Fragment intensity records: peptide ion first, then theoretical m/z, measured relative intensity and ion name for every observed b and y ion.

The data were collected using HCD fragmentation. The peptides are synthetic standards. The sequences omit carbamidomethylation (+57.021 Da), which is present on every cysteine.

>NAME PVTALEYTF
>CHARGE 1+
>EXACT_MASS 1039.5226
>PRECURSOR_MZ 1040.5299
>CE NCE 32
MZ,height,Annotation
197.128,29.0,b2
298.176,53.0,b3
369.213,100.0,b4
482.297,32.0,b5
611.340,52.0,b6
774.403,13.0,b7

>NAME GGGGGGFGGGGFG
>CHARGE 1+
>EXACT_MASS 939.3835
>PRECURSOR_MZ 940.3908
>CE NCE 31
MZ,height,Annotation
115.050,6.0,b2
172.072,14.0,b3
223.108,56.0,y2
229.093,81.0,b4
280.129,19.0,y3
286.115,70.0,b5
337.151,23.0,y4
343.136,83.0,b6
394.172,26.0,y5
451.194,100.0,y6
490.204,73.0,b7
547.226,48.0,b8
598.262,85.0,y7
604.247,45.0,b9
655.283,38.0,y8
661.269,31.0,b10
712.305,19.0,y9
718.290,32.0,b11
769.326,21.0,y10
826.348,18.0,y11
865.359,47.0,b12
883.369,8.0,y12

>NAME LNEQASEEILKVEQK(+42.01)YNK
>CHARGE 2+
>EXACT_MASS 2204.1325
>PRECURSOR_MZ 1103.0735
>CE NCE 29
MZ,height,Annotation
147.113,11.0,y1
228.134,59.0,b2
261.156,80.0,y2
357.177,55.0,b3
424.219,54.0,y3
485.235,36.0,b4
556.273,35.0,b5
594.325,49.0,y4
643.305,8.0,b6
722.383,45.0,y5
851.426,85.0,y6
860.959,25.0,y14^2+
901.390,45.0,b8
924.989,40.0,y15^2+
950.494,85.0,y7
989.510,59.0,y16^2+
1014.474,28.0,b9
1046.531,58.0,y17^2+
1078.589,100.0,y8
1127.558,27.0,b10
1191.673,95.0,y9
1255.653,11.0,b11
1304.757,62.0,y10
1354.721,27.0,b12
1433.800,37.0,y11
1562.842,26.0,y12
1649.875,64.0,y13
1720.912,41.0,y14

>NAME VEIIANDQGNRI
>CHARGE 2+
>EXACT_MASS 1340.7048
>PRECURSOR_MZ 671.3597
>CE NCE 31
MZ,height,Annotation
229.118,98.0,b2
288.203,2.0,y2
342.202,53.0,b3
402.246,2.0,y3
455.286,5.0,b4
459.267,11.0,y4
500.762,4.0,y9^2+
587.326,26.0,y5
702.353,13.0,y6
816.396,43.0,y7
887.433,100.0,y8
1000.517,56.0,y9
1113.601,29.0,y10
1242.644,3.0,y11

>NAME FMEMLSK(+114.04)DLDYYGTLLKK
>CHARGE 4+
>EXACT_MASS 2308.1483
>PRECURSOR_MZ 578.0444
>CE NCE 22
MZ,height,Annotation
147.113,2.0,y1
279.116,24.0,b2
330.226,6.0,y6^2+
388.292,3.0,y3
408.159,11.0,b3
411.758,4.0,y7^2+
493.289,7.0,y8^2+
501.376,2.0,y4
524.287,13.0,y12^3+
539.199,7.0,b4
548.744,7.0,b8^2+
550.803,12.0,y9^2+
553.298,32.0,y13^3+
590.993,15.0,y14^3+
602.424,3.0,y5
607.345,9.0,y10^2+
634.673,18.0,y15^3+
652.283,10.0,b5
659.445,17.0,y6
662.799,7.0,b10^2+
664.858,34.0,y11^2+
677.687,100.0,y16^3+
721.367,67.0,y17^3+
721.688,60.0,b17^3+
744.331,4.0,b11^2+
785.927,6.0,y12^2+
822.508,3.0,y7
829.443,14.0,y13^2+
885.985,10.0,y14^2+
951.506,6.0,y15^2+